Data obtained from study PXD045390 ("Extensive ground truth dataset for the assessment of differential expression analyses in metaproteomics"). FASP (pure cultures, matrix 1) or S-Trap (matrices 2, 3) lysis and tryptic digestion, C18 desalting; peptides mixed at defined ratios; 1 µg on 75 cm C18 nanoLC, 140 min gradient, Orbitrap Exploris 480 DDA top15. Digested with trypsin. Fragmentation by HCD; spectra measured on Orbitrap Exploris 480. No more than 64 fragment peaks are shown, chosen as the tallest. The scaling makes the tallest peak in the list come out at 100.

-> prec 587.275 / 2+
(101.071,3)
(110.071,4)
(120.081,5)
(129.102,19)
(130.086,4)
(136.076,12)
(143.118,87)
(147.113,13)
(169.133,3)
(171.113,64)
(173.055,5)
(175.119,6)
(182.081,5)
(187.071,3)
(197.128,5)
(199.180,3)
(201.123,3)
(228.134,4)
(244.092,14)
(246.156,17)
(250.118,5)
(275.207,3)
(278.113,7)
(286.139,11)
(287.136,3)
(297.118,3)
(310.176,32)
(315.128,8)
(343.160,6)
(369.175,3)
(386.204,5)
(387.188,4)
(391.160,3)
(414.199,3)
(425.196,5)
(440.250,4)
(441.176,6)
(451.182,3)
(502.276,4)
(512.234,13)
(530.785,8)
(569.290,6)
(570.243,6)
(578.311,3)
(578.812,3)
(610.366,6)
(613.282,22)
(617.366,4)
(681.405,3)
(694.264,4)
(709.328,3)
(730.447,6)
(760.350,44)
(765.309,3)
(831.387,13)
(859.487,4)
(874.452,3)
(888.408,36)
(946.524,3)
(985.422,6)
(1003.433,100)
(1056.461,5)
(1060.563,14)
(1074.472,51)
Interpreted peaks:
147.113	y_1 +K
310.176	y_2 +Y
512.234	y_4 +SD
613.282	y_5 +T
760.350	y_6 +F
831.387	y_7 +A
888.408	y_8 +G
1003.433	y_9 +D
1074.472	y_10 +A
171.113	b_2 +VA
286.139	b_3 +D
343.160	b_4 +G
414.199	b_5 +A
129.102	y_1-H2O
130.086	y_1-NH3
985.422	y_9-H2O
1056.461	y_10-H2O
143.118	a_2
386.204	a_5
173.055	internal-DG
187.071	internal-AD
244.092	internal-ADG
315.128	internal-ADGA
391.160	internal-DGAF
451.182	internal-FTSD
120.081	imm. F
136.076	imm. Y
Putative peptide: VADGAFTSDYK
Confidence: 99%
Molecular formula: C52H76N12O19
Theoretical neutral mass: 1172.5350 Da
Share of listed intensity explained: 77%
Backbone bonds with an ion: 9 of 10
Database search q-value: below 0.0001
Residues whose order the peaks leave open: S8-D9